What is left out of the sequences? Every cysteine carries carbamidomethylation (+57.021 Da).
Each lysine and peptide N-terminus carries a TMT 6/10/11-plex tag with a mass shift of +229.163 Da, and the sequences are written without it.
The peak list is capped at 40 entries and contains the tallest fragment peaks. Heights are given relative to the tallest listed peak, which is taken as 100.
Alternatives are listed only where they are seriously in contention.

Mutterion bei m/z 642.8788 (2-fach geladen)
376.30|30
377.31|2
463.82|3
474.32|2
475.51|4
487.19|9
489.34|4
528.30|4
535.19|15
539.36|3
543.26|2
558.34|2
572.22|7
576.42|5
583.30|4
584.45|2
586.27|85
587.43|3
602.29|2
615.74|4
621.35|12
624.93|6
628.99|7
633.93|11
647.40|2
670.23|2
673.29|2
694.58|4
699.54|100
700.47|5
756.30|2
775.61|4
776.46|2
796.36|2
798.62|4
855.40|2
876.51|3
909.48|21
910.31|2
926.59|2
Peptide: MNHSPLK
Confidence: 0.90
Not ruled out: -
PTMs: only the fixed ones | Elemental formula: C51[13C]8H99N13[15N]2O14S | Precursor error: +0.4 ppm | Backbone bonds with an ion: 3 of 6 | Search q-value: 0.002 | Source protein: Plakophilin-1 (PKP1, Q13835) | Protein positions: 1-7 | Residues whose order the peaks leave open: M1-S4
Assignments: 699.54 = b4, 586.27 = y3, 376.30 = y1, 909.48 = b6, 633.93 = precursor-H2O 2+, 700.47 = b4 13C, 489.34 = y2, 587.43 = y3 13C, 910.31 = b6 13C, 796.36 = b5, 377.31 = y1 13C

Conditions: Derived from Homo sapiens. Sample details: fraction: 5. The protease here was trypsin. Instrument used: Orbitrap Fusion Lumos. Fragmentation used: CID. Expect fragment mass errors of up to 0.5 m/z.